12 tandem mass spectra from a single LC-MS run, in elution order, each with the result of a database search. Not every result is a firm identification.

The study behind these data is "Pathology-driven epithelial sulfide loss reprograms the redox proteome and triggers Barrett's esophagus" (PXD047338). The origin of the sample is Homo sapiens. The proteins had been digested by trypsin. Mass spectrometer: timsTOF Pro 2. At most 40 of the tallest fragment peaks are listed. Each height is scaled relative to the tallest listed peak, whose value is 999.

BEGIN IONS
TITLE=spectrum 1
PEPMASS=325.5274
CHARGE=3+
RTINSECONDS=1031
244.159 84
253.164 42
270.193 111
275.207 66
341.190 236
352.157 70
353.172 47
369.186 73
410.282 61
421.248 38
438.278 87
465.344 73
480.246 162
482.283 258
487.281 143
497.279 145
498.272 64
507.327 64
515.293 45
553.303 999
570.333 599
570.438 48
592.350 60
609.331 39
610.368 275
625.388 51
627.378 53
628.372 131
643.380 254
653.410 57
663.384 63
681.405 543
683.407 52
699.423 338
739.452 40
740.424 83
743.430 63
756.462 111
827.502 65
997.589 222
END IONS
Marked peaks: y(2) +KK = 275.207, y(4) +PD = 487.281, y(5) +R = 643.380, y(6) +I = 756.462, y(7) +A = 827.502
Ranking:
1. FAIRPDKK (90%)

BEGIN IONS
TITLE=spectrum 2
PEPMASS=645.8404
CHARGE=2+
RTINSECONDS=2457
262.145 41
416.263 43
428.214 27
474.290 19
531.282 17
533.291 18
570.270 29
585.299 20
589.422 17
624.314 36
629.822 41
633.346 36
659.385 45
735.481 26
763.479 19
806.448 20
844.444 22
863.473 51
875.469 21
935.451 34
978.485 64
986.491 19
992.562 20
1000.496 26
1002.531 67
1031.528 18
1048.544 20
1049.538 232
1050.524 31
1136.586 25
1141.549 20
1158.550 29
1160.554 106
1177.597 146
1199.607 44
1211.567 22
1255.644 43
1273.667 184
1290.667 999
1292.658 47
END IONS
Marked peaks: y(3) +QLR = 416.263, y(4) +D = 531.282, y(5) +K = 659.385, y(6) +F = 806.448, y(7) +G = 863.473, y(9) +AD = 1049.538, y(10) +Q = 1177.597, b(4) = 428.214, y(9)-H2O = 1031.528, y(10)-NH3 = 1160.554
Ranking:
1. IQADGFKDQLR (99%)

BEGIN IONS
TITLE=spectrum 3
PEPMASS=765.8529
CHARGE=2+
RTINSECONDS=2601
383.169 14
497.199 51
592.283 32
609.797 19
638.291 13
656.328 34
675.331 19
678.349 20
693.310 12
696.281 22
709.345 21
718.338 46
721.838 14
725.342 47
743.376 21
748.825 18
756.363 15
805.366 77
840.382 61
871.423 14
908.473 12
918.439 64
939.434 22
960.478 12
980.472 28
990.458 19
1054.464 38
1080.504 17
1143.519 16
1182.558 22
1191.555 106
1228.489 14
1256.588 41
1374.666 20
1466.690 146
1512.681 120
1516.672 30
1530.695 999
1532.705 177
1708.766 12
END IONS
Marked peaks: y(5) = 725.342, y(6) +D = 840.382, y(7) +V = 939.434, y(8) +D = 1054.464, y(9) +K = 1182.558, b(5) = 592.283, p = 1530.695
Ranking:
1. NSFKDVDQM[+15.9949]FQR (90%)

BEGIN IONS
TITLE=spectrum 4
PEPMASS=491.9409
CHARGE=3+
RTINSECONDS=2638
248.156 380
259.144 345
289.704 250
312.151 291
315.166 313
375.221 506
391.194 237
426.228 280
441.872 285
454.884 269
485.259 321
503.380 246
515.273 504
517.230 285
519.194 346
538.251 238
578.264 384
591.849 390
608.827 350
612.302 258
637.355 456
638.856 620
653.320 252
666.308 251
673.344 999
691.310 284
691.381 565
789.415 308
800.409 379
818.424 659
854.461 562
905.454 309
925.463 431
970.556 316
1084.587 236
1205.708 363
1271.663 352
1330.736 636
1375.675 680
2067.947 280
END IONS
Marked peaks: y(3) +VEK = 375.221, y(7) = 818.424, y(8) +S = 905.454, y(7)-H2O = 800.409, b(8)-H2O = 854.461
Ranking:
1. EKVVLSESVQVEK (90%)

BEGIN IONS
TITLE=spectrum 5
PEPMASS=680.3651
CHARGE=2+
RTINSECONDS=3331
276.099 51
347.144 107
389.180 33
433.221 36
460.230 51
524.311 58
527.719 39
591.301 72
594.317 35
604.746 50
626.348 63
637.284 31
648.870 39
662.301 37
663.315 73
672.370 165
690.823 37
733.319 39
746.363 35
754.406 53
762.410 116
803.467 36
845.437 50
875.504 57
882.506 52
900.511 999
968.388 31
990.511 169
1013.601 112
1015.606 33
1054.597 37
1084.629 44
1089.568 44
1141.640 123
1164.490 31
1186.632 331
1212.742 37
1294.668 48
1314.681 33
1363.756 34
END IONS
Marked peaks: y(6) = 591.301, y(8) +LV = 803.467, y(9) +P = 900.511, y(10) +I = 1013.601, y(11) +A = 1084.629, y(12) +G = 1141.640, b(3) +M[+15.9949]AG = 276.099, b(4) +A = 347.144, b(5) +I = 460.230, y(7)-H2O = 672.370, y(9)-H2O = 882.506
Ranking:
1. M[+15.9949]AGAIPLVTAGSQK (90%)

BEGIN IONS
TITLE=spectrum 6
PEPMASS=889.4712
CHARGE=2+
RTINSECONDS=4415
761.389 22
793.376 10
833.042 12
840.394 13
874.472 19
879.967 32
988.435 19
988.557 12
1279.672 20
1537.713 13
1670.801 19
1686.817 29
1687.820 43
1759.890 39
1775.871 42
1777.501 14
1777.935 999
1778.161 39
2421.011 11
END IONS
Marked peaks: y(7) = 761.389, y(8) +L = 874.472, p = 1777.935
Ranking:
1. KISEGFELLNSGQSIR (60%)

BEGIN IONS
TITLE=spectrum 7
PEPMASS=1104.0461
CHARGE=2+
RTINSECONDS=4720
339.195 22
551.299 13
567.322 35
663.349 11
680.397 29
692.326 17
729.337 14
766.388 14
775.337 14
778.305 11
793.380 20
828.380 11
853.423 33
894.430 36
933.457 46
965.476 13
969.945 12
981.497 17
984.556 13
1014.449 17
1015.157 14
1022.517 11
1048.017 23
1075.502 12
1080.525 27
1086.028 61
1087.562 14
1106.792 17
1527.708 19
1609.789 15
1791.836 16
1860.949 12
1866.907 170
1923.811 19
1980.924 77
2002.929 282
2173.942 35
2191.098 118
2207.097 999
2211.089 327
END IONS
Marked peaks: y(8) = 981.497, y(13) = 1527.708, y(16)^2 +PQI = 933.457, y(17) +D = 1980.924, b(5) = 567.322, b(6) +I = 680.397, b(9) +NNN = 1022.517, p = 2207.097
Ranking:
1. ILDPQINNNFGQSNTYQLK (90%)

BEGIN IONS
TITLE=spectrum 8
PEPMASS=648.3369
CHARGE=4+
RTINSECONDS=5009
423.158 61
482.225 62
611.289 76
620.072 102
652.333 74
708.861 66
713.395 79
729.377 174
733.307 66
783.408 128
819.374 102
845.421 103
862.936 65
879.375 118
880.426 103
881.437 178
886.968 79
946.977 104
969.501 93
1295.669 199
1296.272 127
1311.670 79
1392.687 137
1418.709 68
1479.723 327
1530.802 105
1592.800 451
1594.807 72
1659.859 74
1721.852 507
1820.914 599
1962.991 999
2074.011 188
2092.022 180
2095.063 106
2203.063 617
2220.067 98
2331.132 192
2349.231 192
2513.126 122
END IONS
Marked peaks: y(7) = 880.426, y(11) = 1392.687, y(12) +S = 1479.723, y(13) +L = 1592.800, y(14) +E = 1721.852, y(15) +V = 1820.914, y(17) +AA = 1962.991, y(18) +E = 2092.022, y(19) +Q = 2220.067, y(20)^3 +K = 783.408, y(18)-H2O = 2074.011, y(19)-NH3 = 2203.063, y(20)-NH3 = 2331.132, b(5)-NH3 = 611.289
Ranking:
1. EIKQEAAVELSQLRDPQHDLDR (90%)

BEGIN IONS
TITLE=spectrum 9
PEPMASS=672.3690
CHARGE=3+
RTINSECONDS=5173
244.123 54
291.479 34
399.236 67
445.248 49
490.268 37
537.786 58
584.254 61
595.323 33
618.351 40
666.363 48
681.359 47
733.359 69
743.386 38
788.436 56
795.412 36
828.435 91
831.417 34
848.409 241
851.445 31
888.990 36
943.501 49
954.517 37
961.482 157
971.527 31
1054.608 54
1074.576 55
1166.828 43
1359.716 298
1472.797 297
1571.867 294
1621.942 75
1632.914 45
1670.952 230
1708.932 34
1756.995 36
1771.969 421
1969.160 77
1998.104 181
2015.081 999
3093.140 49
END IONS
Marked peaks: y(4) = 490.268, y(5) +K = 618.351, y(7) +DD = 848.409, y(8) +I = 961.482, y(9) +L = 1074.576, y(9)^2 = 537.786, y(12) +GDL = 1359.716, y(13) +L = 1472.797, y(14) +V = 1571.867, y(15) +V = 1670.952, y(16) +T = 1771.969, b(8) = 828.435, b(10) +LL = 1054.608, y(8)-H2O = 943.501, p-H2O^3 = 666.363
Ranking:
1. DKTVVLGDLLIDDKDTVR (99%)

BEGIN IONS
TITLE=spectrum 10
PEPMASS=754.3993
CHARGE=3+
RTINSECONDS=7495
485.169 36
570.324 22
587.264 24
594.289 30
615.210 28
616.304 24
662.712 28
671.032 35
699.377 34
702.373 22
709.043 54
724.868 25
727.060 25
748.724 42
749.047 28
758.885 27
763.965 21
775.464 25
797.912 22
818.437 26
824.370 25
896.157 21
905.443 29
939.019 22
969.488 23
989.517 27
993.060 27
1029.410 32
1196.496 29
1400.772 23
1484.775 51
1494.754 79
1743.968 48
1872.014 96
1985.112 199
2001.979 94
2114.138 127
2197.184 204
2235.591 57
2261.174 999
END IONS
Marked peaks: y(4) = 570.324, y(15) = 1872.014, y(16) +L = 1985.112, y(16)^2 = 993.060, y(17) +E = 2114.138, b(16) = 2001.979, p-NH3^3 = 748.724, p = 2261.174
Ranking:
1. M[+15.9949]ELEGKLEALREYLYFLK (90%)

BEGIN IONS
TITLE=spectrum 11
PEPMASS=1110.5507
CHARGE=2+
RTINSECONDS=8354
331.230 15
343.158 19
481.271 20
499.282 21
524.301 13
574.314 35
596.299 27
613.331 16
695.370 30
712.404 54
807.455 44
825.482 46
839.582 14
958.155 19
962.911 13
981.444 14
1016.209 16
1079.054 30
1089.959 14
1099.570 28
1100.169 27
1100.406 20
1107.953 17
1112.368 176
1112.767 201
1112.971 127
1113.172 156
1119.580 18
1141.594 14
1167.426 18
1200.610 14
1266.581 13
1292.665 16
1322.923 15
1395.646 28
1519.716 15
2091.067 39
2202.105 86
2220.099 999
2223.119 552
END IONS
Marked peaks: y(3) +ALK = 331.230, y(5) +EN = 574.314, y(11) = 1266.581, y(12) +E = 1395.646, b(6) = 499.282, b(7) +N = 613.331, b(8) +V = 712.404, b(9) +L = 825.482, b(6)-H2O = 481.271, b(7)-NH3 = 596.299, b(8)-NH3 = 695.370, p = 2220.099
Ranking:
1. GAGVTLNVLEM[+15.9949]TSEDLENALK (90%)

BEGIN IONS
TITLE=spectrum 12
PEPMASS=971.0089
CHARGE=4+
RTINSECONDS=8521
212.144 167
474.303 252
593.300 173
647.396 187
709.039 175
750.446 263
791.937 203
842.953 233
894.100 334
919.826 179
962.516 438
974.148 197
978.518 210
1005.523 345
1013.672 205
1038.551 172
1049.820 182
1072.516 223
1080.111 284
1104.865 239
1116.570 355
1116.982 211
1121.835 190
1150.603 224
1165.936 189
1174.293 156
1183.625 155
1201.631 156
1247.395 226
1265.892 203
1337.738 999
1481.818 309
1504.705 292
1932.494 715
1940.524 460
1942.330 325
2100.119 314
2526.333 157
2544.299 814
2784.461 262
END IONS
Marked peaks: y(4) = 474.303, y(6) +YL = 750.446, y(11) = 1337.738, y(24) = 2784.461, b(12) = 1481.818, b(13)^2 +T = 791.937, b(22) = 2544.299, y(8)-H2O = 962.516, b(17)-NH3^2 = 978.518, b(22)-H2O = 2526.333
Ranking:
1. VLETKWNLLQQQTTTTSSKNLEPLFETYLSVLR (60%)